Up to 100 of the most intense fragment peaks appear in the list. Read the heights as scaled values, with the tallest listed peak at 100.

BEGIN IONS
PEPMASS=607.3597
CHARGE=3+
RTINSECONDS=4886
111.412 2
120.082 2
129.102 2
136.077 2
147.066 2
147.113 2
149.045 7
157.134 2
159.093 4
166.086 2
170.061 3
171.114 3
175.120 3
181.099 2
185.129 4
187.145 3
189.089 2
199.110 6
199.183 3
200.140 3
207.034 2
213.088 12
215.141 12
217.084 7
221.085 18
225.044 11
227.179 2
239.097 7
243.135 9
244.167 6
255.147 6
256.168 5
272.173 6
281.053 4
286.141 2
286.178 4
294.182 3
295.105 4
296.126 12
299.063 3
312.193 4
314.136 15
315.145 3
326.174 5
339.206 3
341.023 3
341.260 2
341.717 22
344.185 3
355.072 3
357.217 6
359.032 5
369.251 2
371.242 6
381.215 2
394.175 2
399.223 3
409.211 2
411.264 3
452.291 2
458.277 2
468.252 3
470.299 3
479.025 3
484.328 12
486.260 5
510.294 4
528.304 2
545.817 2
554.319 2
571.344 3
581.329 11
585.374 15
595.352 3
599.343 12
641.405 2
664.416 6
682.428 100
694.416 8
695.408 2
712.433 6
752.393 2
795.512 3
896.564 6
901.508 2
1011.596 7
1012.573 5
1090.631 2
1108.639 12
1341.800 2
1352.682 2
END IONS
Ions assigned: 175.120: y1 +R; 272.173: y2 +P; 371.242: y3 +V; 484.328: y4 +L; 585.374: y5 +T; 682.428: y6 +P; 341.717: y6^2; 795.512: y7 +L; 896.564: y8 +T; 1011.596: y9 +D; 1108.639: y10 +P; 243.135: b2 +LE; 344.185: b3 +T; 528.304: b5 +LA; 599.343: b6 +A; 712.433: b7 +I; 255.147: y2-NH3; 664.416: y6-H2O; 1090.631: y10-H2O; 545.817: y10-H2O^2; 326.174: b3-H2O; 510.294: b5-H2O; 581.329: b6-H2O; 694.416: b7-H2O; 215.141: a2; 571.344: a6; 157.134: internal LA-CO; 171.114: internal PT-CO; 181.099: internal PT-H2O; 185.129: internal LA; 189.089: internal DT-CO; 199.110: internal PT; 213.088: internal PD; 217.084: internal DT; 256.168: internal LAA; 286.178: internal TLA; 294.182: internal TLP-H2O; 296.126: internal PDT-H2O; 312.193: internal TLP; 314.136: internal PDT; 357.217: internal TLAA; 369.251: internal LAAI; 411.264: internal PTLV
First choice: LETLAAIPDTLPTLVPR
Confidence in the match: very high
Modified residues: none | Elemental formula: C83H142N20O25 | Theoretical neutral mass: 1819.0455 Da | Share of listed intensity explained: 70% | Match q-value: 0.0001 | From protein: Large ribosomal subunit protein mL38 (MRPL35, Q06678) | Protein's organism: Saccharomyces cerevisiae | Residues whose order the peaks leave open: L1-E2, L4-A5

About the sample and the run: Organism(s): Saccharomyces cerevisiae. Percoll-gradient purified mitochondria from YPGlyA-grown cells, guanidine lysis, acetone precipitation, tryptic digestion; Evosep One with Orbitrap Exploris 480, DDA positive mode; searches include phosphoadenosine (HKSTY) and phosphorylation variable modifications. Sample details: material: mitochondria; genotype: wild type; method: Orbitrap Exploris 480, DDA positive mode. Proteins were subjected to digestion with trypsin. The experiment used HCD for fragmentation.